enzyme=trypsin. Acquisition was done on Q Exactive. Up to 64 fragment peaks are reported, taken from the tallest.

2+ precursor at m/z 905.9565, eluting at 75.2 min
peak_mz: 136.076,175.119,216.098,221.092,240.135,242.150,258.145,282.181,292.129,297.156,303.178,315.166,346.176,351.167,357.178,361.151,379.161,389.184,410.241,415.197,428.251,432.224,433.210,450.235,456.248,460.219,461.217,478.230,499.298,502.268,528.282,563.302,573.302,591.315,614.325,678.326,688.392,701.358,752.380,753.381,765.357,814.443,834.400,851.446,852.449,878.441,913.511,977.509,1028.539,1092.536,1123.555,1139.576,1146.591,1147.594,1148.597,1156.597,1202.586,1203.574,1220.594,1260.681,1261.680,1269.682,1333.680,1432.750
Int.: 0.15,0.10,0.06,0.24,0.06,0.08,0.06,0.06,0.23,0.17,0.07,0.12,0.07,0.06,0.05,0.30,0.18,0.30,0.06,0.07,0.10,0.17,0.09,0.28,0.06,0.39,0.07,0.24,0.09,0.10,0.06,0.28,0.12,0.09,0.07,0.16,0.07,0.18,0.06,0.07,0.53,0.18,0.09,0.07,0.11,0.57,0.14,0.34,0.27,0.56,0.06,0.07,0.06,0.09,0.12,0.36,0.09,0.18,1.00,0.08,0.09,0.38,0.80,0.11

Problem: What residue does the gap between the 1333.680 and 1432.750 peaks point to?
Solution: Between the peaks lies a gap of 99.070, matching valine (V), for which the residue mass is 99.068.

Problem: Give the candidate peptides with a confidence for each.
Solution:
  YGASVIQDVLSDLM[Oxidation]QR	99%

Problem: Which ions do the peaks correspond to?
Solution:
m/z 136.08: Y immonium
m/z 175.12: y1
m/z 216.10: int. GAS
m/z 221.09: b2
m/z 240.14: int. ASV-H2O
m/z 242.15: int. IQ
m/z 258.15: int. ASV
m/z 292.13: b3
m/z 303.18: y2
m/z 315.17: int. GASV
m/z 351.17: a4
m/z 357.18: int. IQD
m/z 361.15: b4-H2O
m/z 379.16: b4
m/z 389.18: int. LM[Oxidation]Q
m/z 428.25: int. SVIQ
m/z 450.24: a5
m/z 456.25: int. VIQD
m/z 460.22: b5-H2O
m/z 461.22: b5-H2O isotope
m/z 478.23: b5
m/z 499.30: y4-CH4SO
m/z 563.30: y4
m/z 573.30: b6-H2O
m/z 591.32: b6
m/z 614.33: y5-CH4SO
m/z 678.33: y5
m/z 701.36: b7-H2O
m/z 765.36: y6
m/z 814.44: y7-CH4SO
m/z 834.40: b8
m/z 878.44: y7
m/z 913.51: y8-CH4SO
m/z 977.51: y8
m/z 1028.54: b10-H2O
m/z 1092.54: y9
m/z 1156.60: y10-CH4SO
m/z 1202.59: y10-H2O
m/z 1203.57: y10-NH3
m/z 1220.59: y10
m/z 1269.68: y11-CH4SO
m/z 1333.68: y11
m/z 1432.75: y12

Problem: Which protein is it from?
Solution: Trigger factor (tig, Q7N0L2), residues 58 to 73.

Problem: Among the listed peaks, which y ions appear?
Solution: y1, y2, y4, y5, y6, y7, y8, y9, y10, y11 and y12.